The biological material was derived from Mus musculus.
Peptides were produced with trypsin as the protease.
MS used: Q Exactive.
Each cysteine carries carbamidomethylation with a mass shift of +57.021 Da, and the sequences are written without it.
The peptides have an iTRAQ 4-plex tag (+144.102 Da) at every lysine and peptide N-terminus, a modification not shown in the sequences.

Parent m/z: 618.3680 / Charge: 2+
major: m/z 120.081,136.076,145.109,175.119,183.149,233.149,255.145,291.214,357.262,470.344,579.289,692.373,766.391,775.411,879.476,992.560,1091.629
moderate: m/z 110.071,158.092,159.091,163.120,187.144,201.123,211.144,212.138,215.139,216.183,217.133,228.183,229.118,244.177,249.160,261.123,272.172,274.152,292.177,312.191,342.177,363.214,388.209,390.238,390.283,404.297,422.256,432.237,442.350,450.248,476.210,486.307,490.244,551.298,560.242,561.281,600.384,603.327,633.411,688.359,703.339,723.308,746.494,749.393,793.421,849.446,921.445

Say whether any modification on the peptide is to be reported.
No, none to report.

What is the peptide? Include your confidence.
VLLYLMSPR
Match confidence: very high
Other contenders: none in contention

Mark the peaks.
175.119 y1 +R; 272.172 y2 +P; 490.244 y4 +MS; 603.327 y5 +L; 766.391 y6 +Y; 879.476 y7 +L; 992.560 y8 +L; 244.177 b1 +V; 357.262 b2 +L; 470.344 b3 +L; 633.411 b4 +Y; 746.494 b5 +L; 158.092 y1-NH3; 255.145 y2-NH3; 342.177 y3-NH3; 216.183 a1; 442.350 a3; 390.238 int LLY; 136.076 immonium Y; 145.109 whole tag

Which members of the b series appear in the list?
b1, b2, b3, b4 and b5.